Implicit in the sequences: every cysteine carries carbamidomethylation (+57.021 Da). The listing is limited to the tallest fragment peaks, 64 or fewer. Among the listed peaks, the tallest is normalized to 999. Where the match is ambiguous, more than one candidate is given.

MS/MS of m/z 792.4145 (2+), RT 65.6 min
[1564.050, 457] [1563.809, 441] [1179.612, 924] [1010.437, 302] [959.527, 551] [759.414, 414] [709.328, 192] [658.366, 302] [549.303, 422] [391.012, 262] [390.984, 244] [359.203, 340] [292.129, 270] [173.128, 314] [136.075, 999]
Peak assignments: 359.203 = y3 +PSR | 658.366 = y5 +WL | 759.414 = y6 +T | 959.527 = y8 +TV | 1179.612 = y10 +GY | 292.129 = b3 +AGY | 136.075 = Y immonium
Plausible peptides:
1. AGYLGYTVTWLPSR (prob. 90%)
PTMs: none
Molecular formula: C75H110N18O20
Precursor error: +0.0 ppm
Intensity explained: 59%
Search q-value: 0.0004
Protein match: Integrin alpha-L (ITGAL, P61625)
Observed mass: 1582.814 Da

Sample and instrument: Taxon: Bos taurus. The sample: strain: TBL20 (BL20 infected with Theileria annulata Hissar); material: extracellular vesicles from culture supernatant; treatment: Theileria annulata infection; time: 12 hours conditioning; medium: RPMI with 20% EV-depleted fetal calf serum; extract: ultracentrifugation EV pellet, tryptic digest. Proteolysis was carried out with trypsin. Recorded on Q Exactive.